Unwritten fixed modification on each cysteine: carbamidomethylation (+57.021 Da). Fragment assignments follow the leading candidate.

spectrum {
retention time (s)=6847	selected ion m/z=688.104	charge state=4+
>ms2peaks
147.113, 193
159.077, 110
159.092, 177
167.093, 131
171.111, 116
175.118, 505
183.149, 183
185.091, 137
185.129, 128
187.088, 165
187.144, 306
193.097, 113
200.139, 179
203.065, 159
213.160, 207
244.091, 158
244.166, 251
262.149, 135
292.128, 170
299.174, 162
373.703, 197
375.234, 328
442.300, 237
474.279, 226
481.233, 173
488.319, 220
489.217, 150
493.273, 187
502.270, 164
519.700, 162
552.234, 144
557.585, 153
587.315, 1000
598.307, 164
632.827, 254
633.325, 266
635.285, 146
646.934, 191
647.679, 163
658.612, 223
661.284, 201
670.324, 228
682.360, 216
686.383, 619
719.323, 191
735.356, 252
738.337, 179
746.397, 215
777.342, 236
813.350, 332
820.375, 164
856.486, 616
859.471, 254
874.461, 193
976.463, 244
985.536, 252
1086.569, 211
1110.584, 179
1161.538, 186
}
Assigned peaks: 175.118 [y1 +R] | 262.149 [y2 +S] | 375.234 [y3 +L] | 587.315 [y5 +PD] | 686.383 [y6 +V] | 856.486 [y8 +GI] | 985.536 [y9 +E] | 493.273 [y9 2+] | 1086.569 [y10 +T] | 746.397 [b7] | 373.703 [b7 2+] | 859.471 [b8 +L] | 502.270 [b10 2+ +GS] | 632.827 [b12 2+ +FN] | 682.360 [b13 2+ +V] | 292.128 [internal GSF] | 633.325 [b12 2+ iso1]
Hits:
1. HVSHSVVLGSFNVGDQTEGIVPDLSR (99%)
Chemical formula: C119H189N35O40; Calculated mass: 2748.3831 Da; Share of listed intensity explained: 42%; Backbone bonds with an ion: 13 of 25; Precursor neutral mass: 2748.387 Da; Residues the ladder does not order: H1-V7, G9-S10, F11-N12, G14-Q16, G19-I20, P22-D23

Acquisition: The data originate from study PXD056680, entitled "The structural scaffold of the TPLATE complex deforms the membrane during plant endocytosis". Taxon: Arabidopsis thaliana. Digestion was done with trypsin.